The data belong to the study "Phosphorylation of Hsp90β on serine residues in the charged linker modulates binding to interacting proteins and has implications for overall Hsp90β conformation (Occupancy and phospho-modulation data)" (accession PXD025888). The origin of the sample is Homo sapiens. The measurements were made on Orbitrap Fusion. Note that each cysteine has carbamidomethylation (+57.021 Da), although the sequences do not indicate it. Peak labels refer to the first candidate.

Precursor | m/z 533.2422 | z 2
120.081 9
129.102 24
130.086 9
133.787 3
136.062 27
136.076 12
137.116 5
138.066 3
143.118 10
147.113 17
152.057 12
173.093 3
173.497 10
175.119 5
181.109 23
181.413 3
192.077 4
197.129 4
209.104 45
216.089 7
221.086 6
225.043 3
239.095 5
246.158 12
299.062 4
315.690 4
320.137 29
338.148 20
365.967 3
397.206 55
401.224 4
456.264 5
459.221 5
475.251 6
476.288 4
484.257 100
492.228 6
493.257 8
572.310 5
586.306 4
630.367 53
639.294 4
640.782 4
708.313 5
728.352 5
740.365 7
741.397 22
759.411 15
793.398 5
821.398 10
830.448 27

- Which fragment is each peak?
  y1 +K = 147.113 | y6 = 728.352 | b2 +HA = 209.104 | b3 +E = 338.148 | b5 +PG = 492.228 | b6 +F = 639.294 | y1-H2O = 129.102 | y1-NH3 = 130.086 | y4-H3PO4 = 476.288 | y6-H3PO4 = 630.367 | y6-H3PO4^2 = 315.690 | y7-H3PO4 = 759.411 | y8-H3PO4 = 830.448 | b7-H3PO4 = 708.313 | b8-H3PO4 = 821.398 | a2 = 181.109 | precursor-H3PO4^2 = 484.257 | Imm-F = 120.081

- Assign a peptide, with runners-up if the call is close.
  HAEPGFS[+79.9663]LK
Reliability: 0.99

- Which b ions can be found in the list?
  b2, b3, b5 and b6.

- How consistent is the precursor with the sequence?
  From the calculated m/z, 533.2419, an error of +0.6 ppm follows.

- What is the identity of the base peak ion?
  The peak at m/z 484.257 comes from precursor-H3PO4^2, that is, the whole peptide after loss of phosphoric acid.

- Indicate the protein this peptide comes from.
  Membrane-associated tyrosine- and threonine-specific cdc2-inhibitory kinase (PKMYT1, Q99640), residues 34 to 42.